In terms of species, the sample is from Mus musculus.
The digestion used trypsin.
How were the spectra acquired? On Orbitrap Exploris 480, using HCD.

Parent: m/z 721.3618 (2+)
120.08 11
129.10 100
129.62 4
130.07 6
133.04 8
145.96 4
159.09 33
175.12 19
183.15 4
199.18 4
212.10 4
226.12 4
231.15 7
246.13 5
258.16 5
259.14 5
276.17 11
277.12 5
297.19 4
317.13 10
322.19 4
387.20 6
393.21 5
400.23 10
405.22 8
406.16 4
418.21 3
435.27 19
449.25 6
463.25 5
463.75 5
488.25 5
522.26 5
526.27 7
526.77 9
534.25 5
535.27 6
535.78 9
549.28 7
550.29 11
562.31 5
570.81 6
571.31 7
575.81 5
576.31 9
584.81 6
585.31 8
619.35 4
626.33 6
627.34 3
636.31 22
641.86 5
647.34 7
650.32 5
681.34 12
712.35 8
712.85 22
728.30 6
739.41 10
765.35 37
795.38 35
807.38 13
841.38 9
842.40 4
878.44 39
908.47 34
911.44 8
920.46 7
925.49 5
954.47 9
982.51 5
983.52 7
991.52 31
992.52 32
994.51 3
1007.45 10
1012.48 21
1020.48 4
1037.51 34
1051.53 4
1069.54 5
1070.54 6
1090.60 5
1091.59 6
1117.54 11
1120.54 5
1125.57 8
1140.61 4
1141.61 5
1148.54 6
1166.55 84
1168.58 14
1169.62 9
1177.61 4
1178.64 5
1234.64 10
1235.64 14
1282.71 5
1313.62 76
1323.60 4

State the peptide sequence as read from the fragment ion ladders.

The precursor m/z of 721.3618 at charge 2+ translates to a neutral mass of 1440.709 Da.

From the C-terminus, the y series, with water plus one proton (19.018) as its origin:
y1 175.12: +156.10 = R
y2 322.19: +147.07 = F
y3 435.27: +113.08 = L/I
y4 550.29: +115.02 = D
y5 681.34: +131.05 = M
y6 795.38: +114.04 = N
y7 908.47: +113.09 = L/I
y8 1037.51: +129.04 = E
y9 1166.55: +129.04 = E
y10 1313.62: +147.07 = F
Taking the last y ion from MH+ leaves 128.10 = K

The b ions, taken from the N-terminus, build up from a proton (1.007):
b2 276.17: +275.16 = a mass that would fit F + K
b3 405.22: +129.05 = E
b4 534.25: +129.03 = E
b5 647.34: +113.09 = L/I
b? 1007.45: +360.11 = a stretch of undetermined residues
b? 1120.54: +113.09 = L/I
Step from the last b ion to MH+ less water: 303.17 = a mass that would fit F + R

Assigned peptide KFEELNMDLFR, theoretical mass 1440.707 Da. These steps cannot tell L from I.

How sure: very strong, 99%
Fragment ions:
| m/z | ion |
|---|---|
| 120.08 | immonium F |
| 175.12 | y1 |
| 258.16 | b2-H2O |
| 259.14 | b2-NH3 |
| 276.17 | b2 |
| 322.19 | y2 |
| 387.20 | b3-H2O |
| 405.22 | b3 |
| 406.16 | FEE internal |
| 435.27 | y3 |
| 534.25 | b4 |
| 550.29 | y4 |
| 647.34 | b5 |
| 681.34 | y5 |
| 712.35 | precursor-H2O++ |
| 712.85 | precursor-NH3++ |
| 795.38 | y6 |
| 908.47 | y7 |
| 1007.45 | b8 |
| 1020.48 | y8-NH3 |
| 1037.51 | y8 |
| 1120.54 | b9 |
| 1148.54 | y9-H2O |
| 1166.55 | y9 |
| 1313.62 | y10 |